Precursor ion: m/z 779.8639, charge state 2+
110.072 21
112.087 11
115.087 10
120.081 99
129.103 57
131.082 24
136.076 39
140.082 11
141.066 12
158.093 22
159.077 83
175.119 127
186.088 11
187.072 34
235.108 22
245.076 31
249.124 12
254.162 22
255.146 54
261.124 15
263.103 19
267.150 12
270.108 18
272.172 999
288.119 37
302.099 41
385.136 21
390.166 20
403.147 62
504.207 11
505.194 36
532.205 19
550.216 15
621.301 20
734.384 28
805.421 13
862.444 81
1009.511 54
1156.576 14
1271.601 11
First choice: TGEDFFGALYADPR (confidence 99%)
Calculated mass: 1557.7100 Da
Precursor error: +2.1 ppm
Organism: Nitrospira moscoviensis
Observed mass: 1557.713 Da
Order not shown by the fragments: T1-G2, Y10-D12
Assignments:
ion	m/z
y2+	272.172
y1+	175.119
imm(F)	120.081
b2+	159.077
y8+	862.444
b4+	403.147
y2-NH3+	255.146
y9+	1009.511
int. GED	302.099
imm(Y)	136.076
b3+	288.119
int. GE	187.072
int. ED	245.076
y6+	734.384
a2+	131.082
y2-H2O+	254.162
y1-NH3+	158.093
int. YA	235.108
b4-H2O+	385.136
y5+	621.301
b5-H2O+	532.205
int. DF	263.103
b3-H2O+	270.108
b5+	550.216
y10+	1156.576
y7+	805.421
b2-H2O+	141.066
y11+	1271.601
imm(R-NH3)	112.087

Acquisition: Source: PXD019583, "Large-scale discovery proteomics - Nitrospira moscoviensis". Sample origin: Nitrospira moscoviensis. Sample details: strain: M-1; genome: NZ_CP011801.1; material: cells; medium: NOB mineral salts medium with nitrite; setting: membrane bioreactor, steady state; extract: membrane protein fraction (DDM solubilised). Proteolysis was carried out with trypsin. Spectra from Q Exactive.